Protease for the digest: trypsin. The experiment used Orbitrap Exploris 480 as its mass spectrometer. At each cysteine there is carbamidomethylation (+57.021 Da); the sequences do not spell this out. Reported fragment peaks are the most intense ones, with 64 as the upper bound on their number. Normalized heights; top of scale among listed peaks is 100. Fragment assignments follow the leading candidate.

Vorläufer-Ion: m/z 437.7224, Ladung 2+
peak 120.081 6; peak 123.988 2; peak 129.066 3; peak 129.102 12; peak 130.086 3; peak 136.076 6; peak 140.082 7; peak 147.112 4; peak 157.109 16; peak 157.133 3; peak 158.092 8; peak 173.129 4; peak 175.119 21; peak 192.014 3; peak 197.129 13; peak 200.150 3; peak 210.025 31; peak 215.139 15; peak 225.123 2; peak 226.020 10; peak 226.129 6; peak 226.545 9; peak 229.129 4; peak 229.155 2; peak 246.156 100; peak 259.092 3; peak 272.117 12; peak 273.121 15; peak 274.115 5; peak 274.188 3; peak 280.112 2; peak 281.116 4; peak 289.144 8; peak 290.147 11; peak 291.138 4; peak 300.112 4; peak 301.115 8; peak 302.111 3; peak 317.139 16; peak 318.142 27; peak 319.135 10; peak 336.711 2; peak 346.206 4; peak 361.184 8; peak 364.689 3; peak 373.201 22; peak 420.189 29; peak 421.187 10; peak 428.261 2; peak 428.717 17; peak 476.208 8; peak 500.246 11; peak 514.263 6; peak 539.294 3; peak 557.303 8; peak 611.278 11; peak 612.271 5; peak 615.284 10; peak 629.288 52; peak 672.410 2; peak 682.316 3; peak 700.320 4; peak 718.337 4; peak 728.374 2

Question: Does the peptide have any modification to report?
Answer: No modification to report.

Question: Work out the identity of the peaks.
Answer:
mz,ion
175.119,y1 +R
246.156,y2 +A
361.184,y3 +D
476.208,y4 +D
373.201,y6 2+ +IR
514.263,b4
629.288,b5 +D
700.320,b6 +A
157.109,y1-H2O
158.092,y1-NH3
229.129,y2-NH3
615.284,y5-NH3
728.374,y6-NH3
364.689,y6-NH3 2+
225.123,b2-H2O
611.278,b5-H2O
682.316,b6-H2O
215.139,a2
428.717,precursor-H2O 2+
500.246,internal-IRDD

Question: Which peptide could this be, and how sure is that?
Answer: EIRDDAR
Probability correct: 99%
Alternative assignments: none